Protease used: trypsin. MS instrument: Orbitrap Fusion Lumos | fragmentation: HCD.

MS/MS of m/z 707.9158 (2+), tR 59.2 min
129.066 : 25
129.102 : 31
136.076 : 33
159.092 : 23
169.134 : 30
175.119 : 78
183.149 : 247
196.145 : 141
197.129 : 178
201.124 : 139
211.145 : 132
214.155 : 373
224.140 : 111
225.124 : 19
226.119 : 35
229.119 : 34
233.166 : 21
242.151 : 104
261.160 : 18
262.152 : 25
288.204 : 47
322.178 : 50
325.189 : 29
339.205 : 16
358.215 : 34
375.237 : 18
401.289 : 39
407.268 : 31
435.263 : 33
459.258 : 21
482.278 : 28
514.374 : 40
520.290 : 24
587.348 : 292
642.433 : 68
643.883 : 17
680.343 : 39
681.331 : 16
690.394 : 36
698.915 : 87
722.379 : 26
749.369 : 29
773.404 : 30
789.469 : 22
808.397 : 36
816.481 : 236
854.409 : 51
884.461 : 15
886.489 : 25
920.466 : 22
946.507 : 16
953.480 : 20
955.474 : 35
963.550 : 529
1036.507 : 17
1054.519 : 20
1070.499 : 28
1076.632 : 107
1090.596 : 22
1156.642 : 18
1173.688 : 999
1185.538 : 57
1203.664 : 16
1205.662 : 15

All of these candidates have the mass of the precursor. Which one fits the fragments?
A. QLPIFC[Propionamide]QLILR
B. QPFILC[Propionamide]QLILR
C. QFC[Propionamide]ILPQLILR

Selected: A, QLPIFC[Propionamide]QLILR.

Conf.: fairly confident, 90%
Peak identities: 175.119: y1 +R, 288.204: y2 +L, 401.289: y3 +I, 514.374: y4 +L, 642.433: y5 +Q, 816.481: y6 +C[Propionamide], 963.550: y7 +F, 482.278: y7(2+), 1076.632: y8 +I, 1173.688: y9 +P, 587.348: y9(2+), 643.883: y10(2+) +L, 242.151: b2 +QL, 339.205: b3 +P, 773.404: b6 +IFC[Propionamide], 224.140: b2-H2O, 225.124: b2-NH3, 322.178: b3-NH3, 435.263: b4-NH3, 214.155: a2, 698.915: p-H2O(2+), 183.149: int LP-CO, 211.145: int LP, 233.166: int IF-CO, 261.160: int IF, 358.215: int PIF